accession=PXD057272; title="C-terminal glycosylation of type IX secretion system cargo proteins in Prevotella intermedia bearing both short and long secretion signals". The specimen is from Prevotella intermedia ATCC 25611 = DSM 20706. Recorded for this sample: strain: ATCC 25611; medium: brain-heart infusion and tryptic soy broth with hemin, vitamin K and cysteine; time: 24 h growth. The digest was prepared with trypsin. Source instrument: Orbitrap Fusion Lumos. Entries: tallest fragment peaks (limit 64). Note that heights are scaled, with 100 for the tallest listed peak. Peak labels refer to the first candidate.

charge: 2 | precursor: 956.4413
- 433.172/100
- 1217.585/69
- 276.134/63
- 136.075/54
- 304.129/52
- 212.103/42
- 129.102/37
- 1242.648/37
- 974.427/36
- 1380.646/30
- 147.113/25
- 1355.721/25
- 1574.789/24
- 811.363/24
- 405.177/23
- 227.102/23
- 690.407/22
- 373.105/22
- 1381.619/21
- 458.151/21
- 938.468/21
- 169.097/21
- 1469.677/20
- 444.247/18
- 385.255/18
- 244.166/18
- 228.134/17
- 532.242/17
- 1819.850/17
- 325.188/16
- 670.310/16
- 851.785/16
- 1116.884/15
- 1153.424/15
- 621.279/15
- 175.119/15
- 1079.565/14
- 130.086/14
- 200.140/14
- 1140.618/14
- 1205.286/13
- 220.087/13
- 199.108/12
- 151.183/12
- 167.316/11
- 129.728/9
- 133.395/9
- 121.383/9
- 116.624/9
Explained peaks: 129.102 = y1-H2O, 130.086 = y1-NH3, 136.075 = imm Y, 147.113 = y1, 244.166 = y2, 276.134 = a2, 304.129 = b2, 405.177 = a3, 433.172 = b3, 532.242 = b4, 1217.585 = y10, 1380.646 = y11
Plausible peptides: {"(+26)-NYEVYPGDYSYKYPK": "doubtful"}
Precursor neutral mass: 1910.868 Da